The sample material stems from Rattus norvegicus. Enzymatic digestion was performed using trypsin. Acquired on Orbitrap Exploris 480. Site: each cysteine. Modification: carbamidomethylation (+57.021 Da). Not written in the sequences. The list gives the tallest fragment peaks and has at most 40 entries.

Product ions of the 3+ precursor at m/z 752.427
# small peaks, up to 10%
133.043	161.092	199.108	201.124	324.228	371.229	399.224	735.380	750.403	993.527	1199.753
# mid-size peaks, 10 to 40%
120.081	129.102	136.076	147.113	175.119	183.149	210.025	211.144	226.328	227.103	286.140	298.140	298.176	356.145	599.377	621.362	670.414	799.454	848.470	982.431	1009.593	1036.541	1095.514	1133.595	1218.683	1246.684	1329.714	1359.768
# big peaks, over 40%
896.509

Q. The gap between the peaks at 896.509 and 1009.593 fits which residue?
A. The gap amounts to 113.084; the matching residue is leucine or isoleucine (L/I) at residue mass 113.084.

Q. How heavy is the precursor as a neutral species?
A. In daltons, 2254.259, from (m/z − 1.00728) × 3.

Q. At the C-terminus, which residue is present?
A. K, lysine.

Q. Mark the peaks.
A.
m/z 129.102: y1-H2O
m/z 147.113: y1
m/z 183.149: int PL-CO
m/z 199.108: int PE-CO
m/z 211.144: int PL
m/z 227.103: int PE
m/z 286.140: b3
m/z 298.140: int PEA
m/z 298.176: int SPL
m/z 324.228: int PLL
m/z 371.229: y3-H2O
m/z 399.224: b4
m/z 599.377: y5
m/z 621.362: int PLLPEA
m/z 670.414: y6
m/z 799.454: y7
m/z 896.509: y8
m/z 1009.593: y9
m/z 1036.541: b10
m/z 1133.595: b11
m/z 1218.683: a12
m/z 1246.684: b12
m/z 1359.768: b13

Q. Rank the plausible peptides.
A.
#1 LGDLLKDHGSPLLPEAPLLEK - 99%